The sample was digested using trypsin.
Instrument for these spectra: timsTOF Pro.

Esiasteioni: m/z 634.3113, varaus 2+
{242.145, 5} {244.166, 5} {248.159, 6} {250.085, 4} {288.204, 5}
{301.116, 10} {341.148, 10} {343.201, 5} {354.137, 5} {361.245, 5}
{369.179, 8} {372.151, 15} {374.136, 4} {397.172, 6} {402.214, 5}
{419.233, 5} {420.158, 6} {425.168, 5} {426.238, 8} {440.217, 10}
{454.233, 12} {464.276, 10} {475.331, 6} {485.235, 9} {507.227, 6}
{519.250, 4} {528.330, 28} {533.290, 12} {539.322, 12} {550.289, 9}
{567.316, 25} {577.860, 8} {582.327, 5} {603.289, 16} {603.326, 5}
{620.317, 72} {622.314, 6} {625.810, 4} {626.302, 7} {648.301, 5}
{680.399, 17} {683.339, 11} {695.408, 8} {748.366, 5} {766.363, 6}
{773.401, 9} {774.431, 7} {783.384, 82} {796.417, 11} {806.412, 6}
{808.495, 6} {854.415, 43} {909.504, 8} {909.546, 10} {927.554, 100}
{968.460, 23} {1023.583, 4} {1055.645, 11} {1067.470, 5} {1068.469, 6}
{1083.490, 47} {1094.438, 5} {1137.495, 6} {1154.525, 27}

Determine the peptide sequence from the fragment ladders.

Since the precursor at m/z 634.3113 has charge 2+, its neutral mass is 1266.608 Da.

Reading from the C-terminal end, the y series starts at water plus a proton (19.018):
y2 288.204: +269.186 = a gap consistent with L/I + R
y4 533.290: +245.086 = a gap consistent with M + N
y5 620.317: +87.027 = S
y6 783.384: +163.067 = Y
y7 854.415: +71.031 = A
y8 968.460: +114.045 = N
y9 1083.490: +115.030 = D
y10 1154.525: +71.035 = A
The last y ion falls 113.09 short of MH+, which corresponds to L/I

b series from the N-terminal end, starting value H+ (1.007):
b? 485.235: +484.228 = a gap that this step does not resolve
b? 648.301: +163.066 = Y

These singly charged ions give only part of the sequence: LADNAYS<245.086><269.186>. Leu and Ile weigh the same, so both are written L.

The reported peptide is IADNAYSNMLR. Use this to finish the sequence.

245.086: NM, 245.083 by calculation
269.186: LR, 269.185 by calculation
Whole peptide: calculated 1266.603 Da, measured 1266.608.

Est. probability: 99%
Peak identities: y2 = 288.20 | int ADN = 301.12 | int ADNA = 372.15 | b4-NH3 = 397.17 | y3-NH3 = 402.21 | b5 = 485.24 | y4 = 533.29 | y5-NH3 = 603.29 | y5 = 620.32 | b6 = 648.30 | y6-NH3 = 766.36 | y6 = 783.38 | y7 = 854.42 | y8 = 968.46 | y9 = 1083.49 | y10-NH3 = 1137.50 | y10 = 1154.53